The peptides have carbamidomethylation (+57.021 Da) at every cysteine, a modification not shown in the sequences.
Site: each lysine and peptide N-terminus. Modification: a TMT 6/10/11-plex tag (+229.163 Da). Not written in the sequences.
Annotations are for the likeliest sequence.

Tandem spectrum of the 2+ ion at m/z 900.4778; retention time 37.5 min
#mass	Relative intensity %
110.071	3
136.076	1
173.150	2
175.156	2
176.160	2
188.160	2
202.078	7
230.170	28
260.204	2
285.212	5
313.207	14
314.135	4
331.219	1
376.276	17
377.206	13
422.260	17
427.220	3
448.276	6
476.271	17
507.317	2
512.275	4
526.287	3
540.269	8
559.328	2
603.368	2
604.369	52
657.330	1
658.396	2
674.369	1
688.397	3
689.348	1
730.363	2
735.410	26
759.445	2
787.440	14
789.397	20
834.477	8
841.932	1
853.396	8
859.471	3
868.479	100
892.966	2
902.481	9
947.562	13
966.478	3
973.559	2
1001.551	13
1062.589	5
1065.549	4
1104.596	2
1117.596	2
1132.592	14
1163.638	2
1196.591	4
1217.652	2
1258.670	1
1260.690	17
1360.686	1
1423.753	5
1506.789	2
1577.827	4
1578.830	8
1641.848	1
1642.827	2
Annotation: 136.076 imm. Y; 230.170 tag ion; 314.135 internal-PTD; 376.276 y1; 377.206 b1; 427.220 internal-PTDL; 476.271 b2-CH4SO; 507.317 y2; 512.275 a2; 526.287 internal-PTDLV; 540.269 b2; 604.369 y3; 657.330 internal-PTDLVM; 674.369 b4-CH4SO; 735.410 y4; 789.397 b5-CH4SO; 834.477 y5; 853.396 b5; 868.479 prec-CH4SO²⁺; 902.481 b6-CH4SO; 947.562 y6; 966.478 b6; 1001.551 b7-CH4SO; 1062.589 y7; 1065.549 b7; 1132.592 b8-CH4SO; 1163.638 y8; 1196.591 b8; 1260.690 y9; 1360.686 b10-CH4SO; 1423.753 y10
Best candidate: M(+15.99)YPTDLVMPMK [99%]
Chemical formula: C75[13C]8H136N14[15N]2O21S3
Monoisotopic mass: 1798.9437 Da
Precursor mass error: -1.5 ppm
Share of listed intensity explained: 77%
Bond coverage: 10 of 10

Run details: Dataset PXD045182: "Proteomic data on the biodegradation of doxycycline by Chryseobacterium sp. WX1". This one is from Chryseobacterium sp. P567. Experimental condition: strain: WX1; material: cells; time: 24 h; medium: doxycycline degradation medium. Peptides were generated by digestion with trypsin. MS/MS on Orbitrap Exploris 480, fragmentation by HCD.